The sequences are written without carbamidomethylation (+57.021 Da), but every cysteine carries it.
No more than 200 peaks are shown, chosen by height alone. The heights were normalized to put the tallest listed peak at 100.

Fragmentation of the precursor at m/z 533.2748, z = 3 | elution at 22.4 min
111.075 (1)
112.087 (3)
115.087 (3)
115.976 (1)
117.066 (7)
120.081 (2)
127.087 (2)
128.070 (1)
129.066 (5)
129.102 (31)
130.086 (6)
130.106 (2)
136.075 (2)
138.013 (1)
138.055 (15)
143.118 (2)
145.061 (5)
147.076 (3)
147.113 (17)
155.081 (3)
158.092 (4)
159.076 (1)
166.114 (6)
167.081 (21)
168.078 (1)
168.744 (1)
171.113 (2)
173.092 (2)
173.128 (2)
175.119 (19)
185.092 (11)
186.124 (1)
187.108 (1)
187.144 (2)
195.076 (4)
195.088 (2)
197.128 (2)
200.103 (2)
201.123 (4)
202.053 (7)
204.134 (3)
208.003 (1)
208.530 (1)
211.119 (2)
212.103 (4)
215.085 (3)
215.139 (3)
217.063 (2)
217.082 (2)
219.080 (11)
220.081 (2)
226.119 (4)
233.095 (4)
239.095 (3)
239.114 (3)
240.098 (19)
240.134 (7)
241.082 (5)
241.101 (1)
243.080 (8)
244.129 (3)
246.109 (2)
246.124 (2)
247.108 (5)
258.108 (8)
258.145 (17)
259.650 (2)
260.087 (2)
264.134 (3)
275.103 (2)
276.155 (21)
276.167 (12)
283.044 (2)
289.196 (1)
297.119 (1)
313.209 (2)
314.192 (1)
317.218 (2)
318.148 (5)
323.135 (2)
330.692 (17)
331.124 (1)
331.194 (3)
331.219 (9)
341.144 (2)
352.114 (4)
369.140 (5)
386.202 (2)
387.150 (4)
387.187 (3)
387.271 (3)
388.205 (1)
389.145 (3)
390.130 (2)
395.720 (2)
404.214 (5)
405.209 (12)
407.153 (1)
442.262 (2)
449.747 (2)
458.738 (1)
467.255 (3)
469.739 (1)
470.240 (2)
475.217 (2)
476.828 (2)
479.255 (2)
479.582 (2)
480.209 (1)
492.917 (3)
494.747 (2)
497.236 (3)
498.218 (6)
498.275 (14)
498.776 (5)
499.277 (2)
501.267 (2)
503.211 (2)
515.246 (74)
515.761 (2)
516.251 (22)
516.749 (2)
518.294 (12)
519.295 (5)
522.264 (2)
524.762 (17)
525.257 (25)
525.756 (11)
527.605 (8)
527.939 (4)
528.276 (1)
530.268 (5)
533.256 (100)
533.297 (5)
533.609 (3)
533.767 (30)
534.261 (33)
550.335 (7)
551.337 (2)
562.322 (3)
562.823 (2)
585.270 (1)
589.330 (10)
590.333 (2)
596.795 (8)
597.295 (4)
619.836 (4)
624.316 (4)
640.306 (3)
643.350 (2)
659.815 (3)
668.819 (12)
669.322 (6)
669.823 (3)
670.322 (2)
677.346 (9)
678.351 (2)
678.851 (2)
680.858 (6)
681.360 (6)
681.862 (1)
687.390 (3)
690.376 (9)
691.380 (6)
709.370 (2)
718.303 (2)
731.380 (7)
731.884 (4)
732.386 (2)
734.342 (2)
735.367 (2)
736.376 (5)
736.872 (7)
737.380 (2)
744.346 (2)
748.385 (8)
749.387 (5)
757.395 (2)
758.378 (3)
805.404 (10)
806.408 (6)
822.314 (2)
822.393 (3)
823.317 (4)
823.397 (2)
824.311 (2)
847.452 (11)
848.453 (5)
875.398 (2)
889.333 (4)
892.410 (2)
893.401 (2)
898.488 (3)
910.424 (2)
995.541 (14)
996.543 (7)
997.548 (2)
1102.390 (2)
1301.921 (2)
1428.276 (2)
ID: SGTNDKPGGPHYVLR (0.90)
Mods: none; Molecular formula: C69H108N22O22; Protein match: L-glutamate gamma-semialdehyde dehydrogenase (ALDH4A1, A0A671VPN3); Protein positions: 307-321; Neutral mass: 1596.803 Da; Specificity: one end was not made by the enzyme; Order taken from the database: S1-G2, G8-P10, V13-L14
Annotation: 175.119 -> y1, 387.271 -> y3, 550.335 -> y4, 687.390 -> y5, 898.488 -> y8, 449.747 -> y8(2+), 995.541 -> y9, 498.275 -> y9(2+), 562.322 -> y10(2+), 619.836 -> y11(2+), 145.061 -> b2, 246.109 -> b3, 158.092 -> y1-NH3, 117.066 -> a2, 112.087 -> Imm-R-NH3, 136.075 -> Imm-Y, 498.776 -> y9(2+) isotope, 499.277 -> y9(2+) 2nd isotope, 551.337 -> y4 isotope, 562.823 -> y10(2+) isotope, 996.543 -> y9 isotope, 997.548 -> y9 2nd isotope

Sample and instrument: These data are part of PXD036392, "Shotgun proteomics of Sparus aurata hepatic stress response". Sample: Sparus aurata. Experimental condition: material: liver; trial: overcrowding; time: 54 days. Digestion enzyme: trypsin. Spectra from Q Exactive.